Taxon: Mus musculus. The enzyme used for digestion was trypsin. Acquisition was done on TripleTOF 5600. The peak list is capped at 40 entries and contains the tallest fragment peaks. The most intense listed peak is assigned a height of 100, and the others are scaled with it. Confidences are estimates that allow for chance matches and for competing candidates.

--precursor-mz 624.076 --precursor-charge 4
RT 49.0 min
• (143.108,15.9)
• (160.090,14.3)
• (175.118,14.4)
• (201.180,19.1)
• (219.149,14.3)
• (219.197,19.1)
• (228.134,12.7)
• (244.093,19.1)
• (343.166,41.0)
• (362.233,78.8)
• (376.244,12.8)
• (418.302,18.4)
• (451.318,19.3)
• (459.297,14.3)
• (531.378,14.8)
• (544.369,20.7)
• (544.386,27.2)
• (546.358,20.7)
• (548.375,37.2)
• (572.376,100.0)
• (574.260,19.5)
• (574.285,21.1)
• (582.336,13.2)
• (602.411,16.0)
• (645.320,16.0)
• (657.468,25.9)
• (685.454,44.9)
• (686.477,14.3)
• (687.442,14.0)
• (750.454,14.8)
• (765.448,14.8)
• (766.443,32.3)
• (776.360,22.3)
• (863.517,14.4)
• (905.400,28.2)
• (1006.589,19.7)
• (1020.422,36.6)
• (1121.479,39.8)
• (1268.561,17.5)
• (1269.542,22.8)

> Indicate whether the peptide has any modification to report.
Yes, the following: an iTRAQ 8-plex tag on the N-terminus.

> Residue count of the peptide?
Residue count: 19.

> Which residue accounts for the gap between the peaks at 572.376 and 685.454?
The distance between the peaks is 113.078, which fits the residue mass of leucine or isoleucine (L/I), 113.084.

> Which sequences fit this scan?
1. [iTRAQ8plex]-GPLLVQDVVFTDEMAHFDR (prob. 0.99)

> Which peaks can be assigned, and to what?
- y1, 175.118
- internal VQ, 228.134
- internal QD, 244.093
- internal VQD, 343.166
- b1, 362.233
- b2, 459.297
- a3, 544.369
- b3, 572.376
- y4, 574.285
- y5, 645.320
- a4, 657.468
- b4, 685.454
- y6, 776.360
- y7, 905.400
- y8, 1020.422
- y9, 1121.479
- y10, 1268.561

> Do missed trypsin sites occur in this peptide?
Count: 0.